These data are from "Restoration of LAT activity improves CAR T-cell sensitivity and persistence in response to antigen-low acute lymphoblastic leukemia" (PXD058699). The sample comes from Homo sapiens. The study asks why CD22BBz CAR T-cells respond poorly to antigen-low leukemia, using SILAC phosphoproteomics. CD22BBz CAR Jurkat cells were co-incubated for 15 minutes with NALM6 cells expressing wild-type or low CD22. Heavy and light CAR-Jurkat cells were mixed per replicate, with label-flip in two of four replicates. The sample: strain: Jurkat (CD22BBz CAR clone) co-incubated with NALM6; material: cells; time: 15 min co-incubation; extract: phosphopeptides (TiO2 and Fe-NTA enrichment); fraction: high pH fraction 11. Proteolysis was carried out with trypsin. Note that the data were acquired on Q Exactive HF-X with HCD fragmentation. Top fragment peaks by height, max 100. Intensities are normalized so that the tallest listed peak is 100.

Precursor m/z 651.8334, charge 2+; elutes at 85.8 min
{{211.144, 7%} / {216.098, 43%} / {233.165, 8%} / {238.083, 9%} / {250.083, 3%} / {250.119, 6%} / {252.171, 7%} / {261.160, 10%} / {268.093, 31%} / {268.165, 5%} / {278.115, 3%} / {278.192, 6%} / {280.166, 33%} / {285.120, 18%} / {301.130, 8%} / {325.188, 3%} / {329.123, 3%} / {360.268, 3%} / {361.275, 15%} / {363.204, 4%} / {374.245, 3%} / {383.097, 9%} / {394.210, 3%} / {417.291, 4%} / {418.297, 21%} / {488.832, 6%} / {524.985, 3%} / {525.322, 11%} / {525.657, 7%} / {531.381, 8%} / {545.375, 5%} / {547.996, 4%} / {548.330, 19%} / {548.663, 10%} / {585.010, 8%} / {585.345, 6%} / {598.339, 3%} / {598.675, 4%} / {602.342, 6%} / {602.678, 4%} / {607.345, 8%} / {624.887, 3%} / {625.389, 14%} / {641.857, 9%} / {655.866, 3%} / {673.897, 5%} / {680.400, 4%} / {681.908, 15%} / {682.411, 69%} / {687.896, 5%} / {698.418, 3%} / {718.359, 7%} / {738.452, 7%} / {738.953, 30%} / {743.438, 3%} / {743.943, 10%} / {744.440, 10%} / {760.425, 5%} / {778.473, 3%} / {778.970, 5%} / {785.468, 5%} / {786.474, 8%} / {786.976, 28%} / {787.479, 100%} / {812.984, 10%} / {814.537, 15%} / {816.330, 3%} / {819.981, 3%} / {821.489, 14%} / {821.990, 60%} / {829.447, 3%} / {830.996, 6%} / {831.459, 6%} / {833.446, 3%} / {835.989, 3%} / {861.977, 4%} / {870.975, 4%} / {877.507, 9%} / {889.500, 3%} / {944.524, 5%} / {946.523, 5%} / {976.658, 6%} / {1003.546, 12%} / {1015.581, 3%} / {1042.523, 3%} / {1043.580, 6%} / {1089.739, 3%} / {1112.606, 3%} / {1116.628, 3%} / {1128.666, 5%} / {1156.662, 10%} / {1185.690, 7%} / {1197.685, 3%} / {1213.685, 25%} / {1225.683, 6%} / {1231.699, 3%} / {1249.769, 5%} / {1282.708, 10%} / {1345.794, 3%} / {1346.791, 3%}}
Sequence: no reliable match
Neutral mass: 1301.652 Da